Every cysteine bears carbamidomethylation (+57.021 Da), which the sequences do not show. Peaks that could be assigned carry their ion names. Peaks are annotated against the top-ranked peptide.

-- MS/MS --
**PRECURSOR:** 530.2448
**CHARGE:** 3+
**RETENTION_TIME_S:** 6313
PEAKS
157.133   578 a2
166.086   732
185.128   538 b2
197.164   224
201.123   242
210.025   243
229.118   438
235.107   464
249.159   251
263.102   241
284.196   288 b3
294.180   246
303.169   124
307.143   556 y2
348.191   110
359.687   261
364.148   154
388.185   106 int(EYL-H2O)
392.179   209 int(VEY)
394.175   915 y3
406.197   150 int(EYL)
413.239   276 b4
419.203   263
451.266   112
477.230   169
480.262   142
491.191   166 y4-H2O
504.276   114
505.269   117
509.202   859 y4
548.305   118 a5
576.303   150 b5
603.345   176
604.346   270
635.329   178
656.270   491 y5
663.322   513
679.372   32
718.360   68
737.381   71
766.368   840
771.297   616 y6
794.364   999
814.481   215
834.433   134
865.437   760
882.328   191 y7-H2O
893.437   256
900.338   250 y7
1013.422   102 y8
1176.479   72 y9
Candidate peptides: {"ALVEYLEDFDSCK": "99%"}
PTMs: only the fixed ones
Monoisotopic mass: 1587.7127 Da
Matched intensity: 42%
Bonds covered: 10 of 12
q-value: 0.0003
Measured neutral mass: 1587.713 Da

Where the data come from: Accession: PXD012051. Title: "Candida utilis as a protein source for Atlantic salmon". The biological source of the sample is Salmo salar. Experimental condition: material: blood plasma. Digestion: trypsin. Data acquired on Q Exactive.